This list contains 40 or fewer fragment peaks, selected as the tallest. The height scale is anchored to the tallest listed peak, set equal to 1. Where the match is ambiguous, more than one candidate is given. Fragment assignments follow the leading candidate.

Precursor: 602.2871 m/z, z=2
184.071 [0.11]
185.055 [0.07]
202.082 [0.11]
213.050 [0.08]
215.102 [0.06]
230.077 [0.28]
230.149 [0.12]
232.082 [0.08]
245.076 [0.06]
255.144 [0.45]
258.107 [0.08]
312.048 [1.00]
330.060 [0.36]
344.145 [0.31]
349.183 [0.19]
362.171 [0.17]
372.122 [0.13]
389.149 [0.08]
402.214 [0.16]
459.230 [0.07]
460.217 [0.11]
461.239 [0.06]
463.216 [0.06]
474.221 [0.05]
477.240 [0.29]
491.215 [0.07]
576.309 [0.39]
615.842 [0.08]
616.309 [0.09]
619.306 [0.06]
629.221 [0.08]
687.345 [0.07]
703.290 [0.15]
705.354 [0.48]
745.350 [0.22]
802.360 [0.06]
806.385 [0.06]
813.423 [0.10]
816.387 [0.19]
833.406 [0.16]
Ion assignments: 255.14 [y2], 344.15 [int. EDV], 230.08 [b2], 745.35 [y6], 362.17 [int. DVF], 402.21 [y3], 703.29 [b6], 202.08 [a2], 616.31 [y5], 213.05 [b2-NH3], 491.22 [int. EDVF], 802.36 [b7], 461.24 [int. DVFV], 474.22 [int. DTKE]
Best candidate: NDTKEDVFVH
Posterior probability: 0.99
PTMs: none
Precursor error: +2.4 ppm
Matched intensity: 33%
Backbone bonds with an ion: 6 of 9
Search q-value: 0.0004
Measured neutral mass: 1202.560 Da

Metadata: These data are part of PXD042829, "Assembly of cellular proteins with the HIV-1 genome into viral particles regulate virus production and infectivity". The sample analysed here came from Homo sapiens. Sample details: strain: SupT1; material: virion RNA interactome capture eluate (oligo(dT) capture of purified viral particles). Proteolysis was carried out with trypsin. MS used: Q Exactive. Fragments with a clear isotope pattern were recalculated as singly charged ions.